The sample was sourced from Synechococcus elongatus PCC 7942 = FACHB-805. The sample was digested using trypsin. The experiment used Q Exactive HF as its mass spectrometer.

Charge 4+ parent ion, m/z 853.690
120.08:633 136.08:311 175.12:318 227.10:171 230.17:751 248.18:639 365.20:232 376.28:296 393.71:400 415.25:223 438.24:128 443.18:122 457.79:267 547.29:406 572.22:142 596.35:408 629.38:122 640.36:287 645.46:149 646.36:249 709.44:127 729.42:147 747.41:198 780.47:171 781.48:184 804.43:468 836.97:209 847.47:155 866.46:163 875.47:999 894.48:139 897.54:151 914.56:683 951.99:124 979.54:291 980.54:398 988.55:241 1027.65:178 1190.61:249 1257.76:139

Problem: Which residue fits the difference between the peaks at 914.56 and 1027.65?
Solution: Measured gap 113.09 versus residue mass 113.08: a match to leucine or isoleucine (L/I).

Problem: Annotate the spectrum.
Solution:
376.28,y1
645.46,y3
914.56,y6
457.79,y6++
1027.65,y7
1257.76,y9
629.38,y9++
729.42,y11++
836.97,y14++
894.48,y15++
951.99,y16++
547.29,b3
646.36,b4
747.41,b5
804.43,b6
875.47,b7
988.55,b8
1190.61,b10
897.54,y6-NH3
847.47,a7
120.08,imm F
230.17,cleaved tag

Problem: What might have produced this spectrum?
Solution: (+229.16)-TTDVTGAISDFTADDGSAAEMVIPGDRIK(+229.16)
Assignment confidence: 99%
Alternative assignments: none
Another precursor seems to contribute: (+229.16)-GQPQPELPSEEELLALPAGPVR, 3+, precursor 852.80. Ions: y1 175.12, b2 415.25, y6 596.35, b4 640.36, y7 709.44, y8 780.47, b6 866.46, b7 979.54